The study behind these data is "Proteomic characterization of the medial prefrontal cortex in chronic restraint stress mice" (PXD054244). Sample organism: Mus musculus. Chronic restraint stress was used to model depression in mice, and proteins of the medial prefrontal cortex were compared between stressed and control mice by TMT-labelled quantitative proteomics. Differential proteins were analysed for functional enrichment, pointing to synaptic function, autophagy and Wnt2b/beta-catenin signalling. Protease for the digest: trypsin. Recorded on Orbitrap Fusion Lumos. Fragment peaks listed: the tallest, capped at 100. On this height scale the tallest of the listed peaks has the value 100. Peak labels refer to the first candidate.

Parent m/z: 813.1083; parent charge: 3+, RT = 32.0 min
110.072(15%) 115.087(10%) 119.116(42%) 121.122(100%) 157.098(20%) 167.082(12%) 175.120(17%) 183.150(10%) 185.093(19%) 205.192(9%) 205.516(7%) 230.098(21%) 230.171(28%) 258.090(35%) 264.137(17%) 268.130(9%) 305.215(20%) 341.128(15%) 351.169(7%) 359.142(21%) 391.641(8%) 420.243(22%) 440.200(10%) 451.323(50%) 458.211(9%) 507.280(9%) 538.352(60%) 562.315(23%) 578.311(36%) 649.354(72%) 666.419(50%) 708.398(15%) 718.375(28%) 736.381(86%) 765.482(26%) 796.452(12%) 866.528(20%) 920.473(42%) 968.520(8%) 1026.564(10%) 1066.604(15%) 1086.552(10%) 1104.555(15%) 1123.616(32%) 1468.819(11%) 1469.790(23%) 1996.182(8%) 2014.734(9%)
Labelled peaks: 736.38 b(5) | 649.35 b(4) | 538.35 y(2) | 666.42 y(3) | 451.32 y(1) | 920.47 b(7) | 578.31 b(3) | 258.09 PC(cam) internal | 1123.62 y(7) | 718.38 b(5)-H2O | 765.48 y(4) | 562.32 y(7)++ | 420.24 b(1) | 230.10 PC(cam)-CO internal | 359.14 PC(cam)T internal | 157.10 SP-CO internal | 866.53 y(5) | 305.22 cleaved tag | 185.09 SP internal | 1104.56 b(9) | 341.13 PC(cam)T-H2O internal | 167.08 SP-H2O internal | 1026.56 y(6) | 1086.55 b(9)-H2O | 507.28 b(2) | 458.21 PC(cam)TV internal
Call: (tmtpro)-DSAASPSPSPLPC(cam)TVQSK(tmtpro) (confidence 0.99)
Chemical formula: C92[13C]14H175N23[15N]4O35S
Precursor mass error: +8.8 ppm
Matched intensity: 66%
Bond coverage: 14 of 17
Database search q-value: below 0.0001
Taxon: Mus musculus
Measured neutral mass: 2436.303 Da
Residues the ladder does not order: P6-S7, P8-S9, P10-L11